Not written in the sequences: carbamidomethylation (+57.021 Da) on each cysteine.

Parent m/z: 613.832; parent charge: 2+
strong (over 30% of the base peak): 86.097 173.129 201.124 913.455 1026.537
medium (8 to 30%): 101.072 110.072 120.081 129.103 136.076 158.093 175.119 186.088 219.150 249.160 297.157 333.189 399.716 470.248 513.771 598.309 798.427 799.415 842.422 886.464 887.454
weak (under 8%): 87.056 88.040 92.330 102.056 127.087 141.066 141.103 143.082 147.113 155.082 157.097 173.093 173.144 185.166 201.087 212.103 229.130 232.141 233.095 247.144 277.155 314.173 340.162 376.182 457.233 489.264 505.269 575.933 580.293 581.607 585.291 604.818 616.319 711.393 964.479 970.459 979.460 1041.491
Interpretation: TVLDSLQHTGR
Estimated confidence: almost certain
Elemental formula: C51H87N17O18
Monoisotopic mass: 1225.6415 Da
Matched intensity: 63%
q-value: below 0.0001
Order not fixed by the main ion series: T1-V2
Fragment assignments: {"Imm-L/I": 86.097, "Imm-D": 88.040, "Imm-Q": 101.072, "Imm-H": 110.072, "y1-NH3": 158.093, "a2": 173.129, "y1": 175.119, "b2": 201.124, "y2": 232.141, "y3": 333.189, "y7^2": 399.716, "y8^2": 457.233, "y4": 470.248, "b9-H2O^2": 489.264, "y9^2": 513.771, "y5-H2O": 580.293, "y5": 598.309, "precursor-H2O^2": 604.818, "y6": 711.393, "y7": 798.427, "y8": 913.455, "y9": 1026.537}

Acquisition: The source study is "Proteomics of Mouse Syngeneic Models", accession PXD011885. The sample originates from Mus musculus. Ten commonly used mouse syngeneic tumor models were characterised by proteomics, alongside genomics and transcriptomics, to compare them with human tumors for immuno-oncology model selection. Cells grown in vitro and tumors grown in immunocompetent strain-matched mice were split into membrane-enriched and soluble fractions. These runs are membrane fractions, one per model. Sample details: strain: EL4; tumor type: T cell lymphoma; extract: membrane-enriched fraction. Proteolysis: trypsin. Note that the data were acquired on Q Exactive with HCD fragmentation.